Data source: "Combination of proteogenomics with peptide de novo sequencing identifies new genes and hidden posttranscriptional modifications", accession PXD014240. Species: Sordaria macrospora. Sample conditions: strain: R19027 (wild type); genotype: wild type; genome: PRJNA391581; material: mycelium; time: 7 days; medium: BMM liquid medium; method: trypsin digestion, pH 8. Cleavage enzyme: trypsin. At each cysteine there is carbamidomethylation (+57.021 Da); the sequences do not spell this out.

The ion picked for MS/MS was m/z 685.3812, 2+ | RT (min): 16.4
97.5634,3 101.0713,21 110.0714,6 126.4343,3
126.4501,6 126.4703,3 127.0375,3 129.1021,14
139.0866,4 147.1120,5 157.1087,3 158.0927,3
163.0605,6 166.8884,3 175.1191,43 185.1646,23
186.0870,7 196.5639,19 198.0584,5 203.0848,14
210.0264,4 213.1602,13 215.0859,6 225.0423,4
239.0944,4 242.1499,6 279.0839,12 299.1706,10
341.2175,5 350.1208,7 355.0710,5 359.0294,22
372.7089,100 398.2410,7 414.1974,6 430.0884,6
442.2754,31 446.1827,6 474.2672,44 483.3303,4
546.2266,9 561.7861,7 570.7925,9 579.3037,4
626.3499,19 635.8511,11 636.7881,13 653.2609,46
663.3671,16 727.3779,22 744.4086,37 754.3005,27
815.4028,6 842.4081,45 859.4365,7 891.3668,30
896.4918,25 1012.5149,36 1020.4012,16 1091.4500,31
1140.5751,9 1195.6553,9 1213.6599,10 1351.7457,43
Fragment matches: {"175.1191": "y1 +R", "474.2672": "y4 +PTT", "744.4086": "y7 +GGR", "372.7089": "y7 2+", "859.4365": "y8 +D", "579.3037": "y11 2+ +QGI", "635.8511": "y12 2+ +L", "213.1602": "b2 +VL", "341.2175": "b3 +Q", "398.2410": "b4 +G", "626.3499": "b6 +ID", "896.4918": "b9 +GGR", "157.1087": "y1-H2O", "158.0927": "y1-NH3", "727.3779": "y7-NH3", "842.4081": "y8-NH3", "1012.5149": "y10-NH3", "1140.5751": "y11-NH3", "570.7925": "y11-NH3 2+", "185.1646": "a2", "186.0870": "int QG", "242.1499": "int LQ", "299.1706": "int LQG", "414.1974": "int QGID", "101.0713": "immonium Q"}
Putative IDs:
1. VLQGIDGGRPTTR (0.99)
Mods: none | Molecular formula: C57H100N20O19 | Calculated monoisotopic mass: 1368.7474 Da | Share of listed intensity explained: 53% | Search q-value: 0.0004 | From protein: SET domain-containing protein (SMACR_05080, A0A8S8ZRL8) | Position in protein: 469-481 | Organism: Sordaria macrospora | Precursor neutral mass: 1368.748 Da